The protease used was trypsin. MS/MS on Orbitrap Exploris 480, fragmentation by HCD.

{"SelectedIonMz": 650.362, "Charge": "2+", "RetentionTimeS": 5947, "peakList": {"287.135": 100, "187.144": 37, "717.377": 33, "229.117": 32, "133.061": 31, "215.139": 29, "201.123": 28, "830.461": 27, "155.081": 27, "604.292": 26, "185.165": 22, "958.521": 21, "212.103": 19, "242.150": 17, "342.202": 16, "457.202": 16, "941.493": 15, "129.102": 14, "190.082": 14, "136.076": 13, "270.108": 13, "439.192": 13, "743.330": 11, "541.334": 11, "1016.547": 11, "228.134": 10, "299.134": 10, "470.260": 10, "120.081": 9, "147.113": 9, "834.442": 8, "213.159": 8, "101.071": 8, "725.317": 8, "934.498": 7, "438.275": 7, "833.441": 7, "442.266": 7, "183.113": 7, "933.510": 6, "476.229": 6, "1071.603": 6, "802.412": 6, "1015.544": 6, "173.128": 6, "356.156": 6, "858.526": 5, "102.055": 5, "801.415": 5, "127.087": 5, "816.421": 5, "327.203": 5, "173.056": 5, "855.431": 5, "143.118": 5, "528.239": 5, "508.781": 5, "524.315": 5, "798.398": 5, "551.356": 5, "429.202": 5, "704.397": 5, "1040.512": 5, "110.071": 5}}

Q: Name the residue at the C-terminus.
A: Lysine, i.e. K.

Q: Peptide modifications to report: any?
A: The answer is no.

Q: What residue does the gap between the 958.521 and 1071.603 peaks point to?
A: The gap comes to 113.082. The residue that fits is leucine or isoleucine (L/I), residue mass 113.084.

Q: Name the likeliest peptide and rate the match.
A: DLIQIIGADVDK
Certainty: confident

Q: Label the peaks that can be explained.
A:
147.113,y1
604.292,y6
717.377,y7
830.461,y8
958.521,y9
1071.603,y10
229.117,b2
342.202,b3
470.260,b4
129.102,y1-H2O
941.493,y9-NH3
201.123,a2
242.150,int. IGA
101.071,imm(Q)
Likely also present: TLINVYEVTVAPNSGTPGN (3+), giving y1 133.061, y2 190.082, b2 215.139, y3 287.135, b4 442.266, b5 541.334, b6 704.397, y8 743.330, b7 833.441